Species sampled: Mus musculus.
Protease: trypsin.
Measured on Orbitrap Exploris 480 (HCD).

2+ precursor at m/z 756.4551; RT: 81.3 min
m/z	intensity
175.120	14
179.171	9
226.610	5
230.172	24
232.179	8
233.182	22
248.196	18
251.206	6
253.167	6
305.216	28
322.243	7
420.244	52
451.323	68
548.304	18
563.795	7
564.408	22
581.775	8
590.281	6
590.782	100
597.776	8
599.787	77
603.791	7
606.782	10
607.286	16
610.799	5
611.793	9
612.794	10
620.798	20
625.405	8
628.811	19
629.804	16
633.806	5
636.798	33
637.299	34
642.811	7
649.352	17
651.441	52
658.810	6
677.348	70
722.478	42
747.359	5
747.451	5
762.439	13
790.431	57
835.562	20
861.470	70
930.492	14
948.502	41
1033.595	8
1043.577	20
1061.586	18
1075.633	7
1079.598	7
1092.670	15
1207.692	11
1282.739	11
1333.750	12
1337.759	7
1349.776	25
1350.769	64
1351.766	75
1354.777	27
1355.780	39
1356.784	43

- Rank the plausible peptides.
  1. (tmtpro)-DQELASLK(tmtpro): confident, 99%

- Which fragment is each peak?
  451.323 y1; 564.408 y2; 651.441 y3; 722.478 y4; 835.562 y5; 1092.670 y7; 420.244 b1; 548.304 b2; 677.348 b3; 790.431 b4; 861.470 b5; 948.502 b6; 1061.586 b7; 1075.633 y7-NH3; 930.492 b6-H2O; 1043.577 b7-H2O; 649.352 a3; 762.439 a4; 1033.595 a7; 747.451 prec-H2O^2; 305.216 whole tag